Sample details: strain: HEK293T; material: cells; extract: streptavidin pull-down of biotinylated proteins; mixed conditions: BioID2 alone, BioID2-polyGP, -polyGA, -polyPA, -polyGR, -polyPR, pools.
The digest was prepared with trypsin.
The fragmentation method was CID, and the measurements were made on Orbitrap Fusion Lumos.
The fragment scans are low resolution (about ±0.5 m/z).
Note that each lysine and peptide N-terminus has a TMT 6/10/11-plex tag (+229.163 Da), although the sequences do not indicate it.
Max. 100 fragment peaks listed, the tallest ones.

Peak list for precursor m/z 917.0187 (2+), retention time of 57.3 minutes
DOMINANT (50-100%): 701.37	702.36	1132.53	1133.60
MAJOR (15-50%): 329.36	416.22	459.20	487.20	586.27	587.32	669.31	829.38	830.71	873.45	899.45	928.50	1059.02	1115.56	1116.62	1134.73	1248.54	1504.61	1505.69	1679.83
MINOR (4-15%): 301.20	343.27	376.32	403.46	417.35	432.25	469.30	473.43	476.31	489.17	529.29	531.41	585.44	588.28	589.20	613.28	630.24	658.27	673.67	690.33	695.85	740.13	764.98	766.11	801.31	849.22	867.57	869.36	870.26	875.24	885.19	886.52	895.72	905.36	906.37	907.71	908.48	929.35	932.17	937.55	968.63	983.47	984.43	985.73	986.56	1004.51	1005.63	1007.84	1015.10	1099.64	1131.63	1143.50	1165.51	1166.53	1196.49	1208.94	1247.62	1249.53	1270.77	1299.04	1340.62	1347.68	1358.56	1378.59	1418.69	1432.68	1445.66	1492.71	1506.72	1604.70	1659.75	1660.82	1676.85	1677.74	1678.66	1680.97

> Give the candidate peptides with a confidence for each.
VSAVDQVSQTISLTR
Reliability: 99%

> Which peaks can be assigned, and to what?
y4 (476.31); y5 (589.20); y6 (690.33); y8 (905.36); y9 (1004.51); y10 (1132.53); y11 (1247.62); y14 (1504.61); b2 (416.22); b3 (487.20); b4 (586.27); b5 (701.37); b6 (829.38); b7 (928.50); b9 (1143.50); b3-H2O (469.30); b11-NH3 (1340.62); a1 (301.20); a3 or y4-NH3 (459.20); y10-NH3 or a9 (1115.56); b2 isotope (417.35); b7 isotope (929.35)

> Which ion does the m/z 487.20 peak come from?
m/z 487.20 is due to b3, that is, the first 3 residues (VSA), charge 1+.

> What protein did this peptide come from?
Enhancer of mRNA-decapping protein 3 (EDC3, Q96F86), residues 25 to 39.

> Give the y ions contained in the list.
y4, y5, y6, y8, y9, y10, y11 and y14.